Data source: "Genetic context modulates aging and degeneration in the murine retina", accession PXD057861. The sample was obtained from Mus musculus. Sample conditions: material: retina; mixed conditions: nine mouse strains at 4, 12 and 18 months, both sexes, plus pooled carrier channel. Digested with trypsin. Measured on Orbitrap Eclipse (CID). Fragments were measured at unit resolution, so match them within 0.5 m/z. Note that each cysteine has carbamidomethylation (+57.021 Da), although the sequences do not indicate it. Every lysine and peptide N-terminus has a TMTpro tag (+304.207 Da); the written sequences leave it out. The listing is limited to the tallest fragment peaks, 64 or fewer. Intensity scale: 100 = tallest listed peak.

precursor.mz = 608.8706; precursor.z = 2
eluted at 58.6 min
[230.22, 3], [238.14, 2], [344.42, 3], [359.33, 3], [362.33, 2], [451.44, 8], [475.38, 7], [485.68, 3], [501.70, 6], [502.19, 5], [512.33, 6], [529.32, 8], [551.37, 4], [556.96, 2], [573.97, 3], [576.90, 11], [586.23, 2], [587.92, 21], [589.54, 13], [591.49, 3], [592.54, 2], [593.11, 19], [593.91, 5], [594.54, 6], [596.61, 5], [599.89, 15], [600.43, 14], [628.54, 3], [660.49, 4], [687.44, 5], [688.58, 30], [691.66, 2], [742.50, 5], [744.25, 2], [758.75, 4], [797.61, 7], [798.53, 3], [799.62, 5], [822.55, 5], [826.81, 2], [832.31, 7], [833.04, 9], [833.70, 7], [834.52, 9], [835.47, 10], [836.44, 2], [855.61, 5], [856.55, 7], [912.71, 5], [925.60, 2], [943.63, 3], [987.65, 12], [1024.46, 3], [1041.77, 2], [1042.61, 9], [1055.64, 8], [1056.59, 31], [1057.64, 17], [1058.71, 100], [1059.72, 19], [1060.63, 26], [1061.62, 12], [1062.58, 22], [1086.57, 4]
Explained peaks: 529.32 -> y5; 628.54 -> y6 +V; 742.50 -> y7 +N; 855.61 -> y8 +L; 362.33 -> b1 +G; 475.38 -> b2 +L; 589.54 -> b3 +N; 688.58 -> b4 +V; 856.55 -> b6 +PA; 943.63 -> b7 +S; 1042.61 -> b8 +V; 512.33 -> y5-NH3; 925.60 -> b7-H2O; 599.89 -> precursor-H2O^2
Hits:
* GLNVPASVR | 0.99
Formula: C47[13C]7H94N14[15N]2O15; Monoisotopic mass: 1215.7260 Da; Error: +0.5 ppm; Protein: Cytochrome b-c1 complex subunit Rieske, mitochondrial (Uqcrfs1, Q9CR68); Measured neutral mass: 1215.727 Da; Order not shown by the fragments: P5-A6